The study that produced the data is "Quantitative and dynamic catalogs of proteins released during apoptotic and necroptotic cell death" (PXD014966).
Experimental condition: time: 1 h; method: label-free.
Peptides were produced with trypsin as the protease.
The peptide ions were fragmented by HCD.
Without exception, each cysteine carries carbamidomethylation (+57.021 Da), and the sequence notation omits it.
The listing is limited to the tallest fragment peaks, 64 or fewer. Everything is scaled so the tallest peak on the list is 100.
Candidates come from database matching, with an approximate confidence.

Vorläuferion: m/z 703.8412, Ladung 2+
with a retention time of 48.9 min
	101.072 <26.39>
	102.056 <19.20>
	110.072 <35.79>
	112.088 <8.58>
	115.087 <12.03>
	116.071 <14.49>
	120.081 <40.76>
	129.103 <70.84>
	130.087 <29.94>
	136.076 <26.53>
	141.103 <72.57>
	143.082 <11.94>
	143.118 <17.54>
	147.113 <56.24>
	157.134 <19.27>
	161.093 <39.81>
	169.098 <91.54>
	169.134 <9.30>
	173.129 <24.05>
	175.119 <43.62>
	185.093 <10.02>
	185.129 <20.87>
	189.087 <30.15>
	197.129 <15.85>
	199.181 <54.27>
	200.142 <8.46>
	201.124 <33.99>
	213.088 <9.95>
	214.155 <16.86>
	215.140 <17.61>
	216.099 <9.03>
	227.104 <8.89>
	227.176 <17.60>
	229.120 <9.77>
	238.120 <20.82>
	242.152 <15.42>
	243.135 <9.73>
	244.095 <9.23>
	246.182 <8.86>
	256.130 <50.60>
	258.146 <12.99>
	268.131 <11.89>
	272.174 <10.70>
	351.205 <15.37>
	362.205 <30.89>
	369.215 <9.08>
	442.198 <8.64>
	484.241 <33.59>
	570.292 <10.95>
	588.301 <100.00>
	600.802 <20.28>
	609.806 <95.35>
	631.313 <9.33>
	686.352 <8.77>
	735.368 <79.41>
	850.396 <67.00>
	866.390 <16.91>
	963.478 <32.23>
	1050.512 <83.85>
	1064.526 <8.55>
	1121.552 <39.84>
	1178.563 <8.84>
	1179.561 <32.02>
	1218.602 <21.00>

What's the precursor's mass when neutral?
1405.668 Da, obtained as 2 × (m/z − 1.00728).

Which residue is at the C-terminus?
K = lysine.

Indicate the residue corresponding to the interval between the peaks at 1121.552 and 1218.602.
The distance between the peaks is 97.050, which fits the residue mass of proline (P), 97.053.

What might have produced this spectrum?
TSPASLDFPESQK
Estimated confidence: 0.99

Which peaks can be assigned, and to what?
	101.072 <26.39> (immonium Q)
	102.056 <19.20> (immonium E)
	110.072 <35.79> (?)
	112.088 <8.58> (?)
	115.087 <12.03> (?)
	116.071 <14.49> (?)
	120.081 <40.76> (immonium F)
	129.103 <70.84> (y(1)-H2O)
	130.087 <29.94> (y(1)-NH3)
	136.076 <26.53> (?)
	141.103 <72.57> (internal PA-CO)
	143.082 <11.94> (?)
	143.118 <17.54> (?)
	147.113 <56.24> (y(1))
	157.134 <19.27> (?)
	161.093 <39.81> (a(2))
	169.098 <91.54> (internal PA)
	169.134 <9.30> (?)
	173.129 <24.05> (internal SL-CO)
	175.119 <43.62> (?)
	185.093 <10.02> (internal SP)
	185.129 <20.87> (?)
	189.087 <30.15> (b(2))
	197.129 <15.85> (?)
	199.181 <54.27> (?)
	200.142 <8.46> (?)
	201.124 <33.99> (internal SL)
	213.088 <9.95> (?)
	214.155 <16.86> (?)
	215.140 <17.61> (?)
	216.099 <9.03> (internal SQ)
	227.104 <8.89> (internal PE)
	227.176 <17.60> (?)
	229.120 <9.77> (internal LD)
	238.120 <20.82> (internal SPA-H2O)
	242.152 <15.42> (?)
	243.135 <9.73> (?)
	244.095 <9.23> (?)
	246.182 <8.86> (?)
	256.130 <50.60> (internal SPA)
	258.146 <12.99> (a(3))
	268.131 <11.89> (b(3)-H2O)
	272.174 <10.70> (?)
	351.205 <15.37> (?)
	362.205 <30.89> (y(3))
	369.215 <9.08> (internal PASL)
	442.198 <8.64> (internal PESQ)
	484.241 <33.59> (internal PASLD)
	570.292 <10.95> (y(5)-H2O)
	588.301 <100.00> (y(5))
	600.802 <20.28> (y(11)-H2O²⁺)
	609.806 <95.35> (y(11)²⁺)
	631.313 <9.33> (internal PASLDF)
	686.352 <8.77> (?)
	735.368 <79.41> (y(6))
	850.396 <67.00> (y(7))
	866.390 <16.91> (?)
	963.478 <32.23> (y(8))
	1050.512 <83.85> (y(9))
	1064.526 <8.55> (?)
	1121.552 <39.84> (y(10))
	1178.563 <8.84> (?)
	1179.561 <32.02> (?)
	1218.602 <21.00> (y(11))

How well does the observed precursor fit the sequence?
Since the calculated m/z is 703.8435, the error works out to -3.3 ppm.